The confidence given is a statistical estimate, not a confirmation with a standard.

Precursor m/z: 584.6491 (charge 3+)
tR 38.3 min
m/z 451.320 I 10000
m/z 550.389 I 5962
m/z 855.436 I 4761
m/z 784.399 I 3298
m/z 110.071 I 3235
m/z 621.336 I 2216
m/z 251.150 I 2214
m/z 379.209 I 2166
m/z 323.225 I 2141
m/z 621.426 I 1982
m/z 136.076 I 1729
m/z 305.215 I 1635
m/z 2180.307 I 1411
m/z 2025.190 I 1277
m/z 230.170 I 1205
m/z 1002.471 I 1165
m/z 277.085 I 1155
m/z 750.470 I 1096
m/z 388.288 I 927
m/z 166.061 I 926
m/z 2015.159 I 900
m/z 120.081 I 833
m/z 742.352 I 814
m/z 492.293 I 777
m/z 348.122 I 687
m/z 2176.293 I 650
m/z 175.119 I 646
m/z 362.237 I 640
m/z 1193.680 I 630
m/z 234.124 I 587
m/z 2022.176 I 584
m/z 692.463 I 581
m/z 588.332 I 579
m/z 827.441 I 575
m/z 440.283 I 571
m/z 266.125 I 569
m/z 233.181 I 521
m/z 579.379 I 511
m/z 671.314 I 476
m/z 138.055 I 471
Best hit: IHQIEYAM(+15.99)EAVK(+304.21)
Estimated confidence: 0.99
Modifications: oxidation on M8 and a TMTpro tag on K12 | Precursor mass error: +0.4 ppm | Intensity explained: 72% | Bonds covered: 10 of 11 | Precursor neutral mass: 1750.925 Da | Residues the ladder does not order: I1-H2
Ion assignments: immonium H = 110.071; immonium Y = 136.076; b(2) = 251.150; HQ internal = 266.125; M(+15.99)E internal = 277.085; whole tag = 305.215; AM(+15.99)E internal = 348.122; b(3) = 379.209; y(1) = 451.320; b(4) = 492.293; y(2) = 550.389; b(5) = 621.336; y(3) = 621.426; y(4) = 750.470; b(6) = 784.399; a(7) = 827.441; b(7) = 855.436; b(8) = 1002.471

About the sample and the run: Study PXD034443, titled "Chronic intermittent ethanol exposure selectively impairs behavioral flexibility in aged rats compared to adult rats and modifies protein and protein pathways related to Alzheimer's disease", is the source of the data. Biological source: Rattus norvegicus. Experimental condition: material: hippocampus; time: young adult (8 weeks old at start); tmt mix: ethanol gavage and water gavage rats; fraction: 14. Peptides were generated by digestion with trypsin. Run on Q Exactive HF.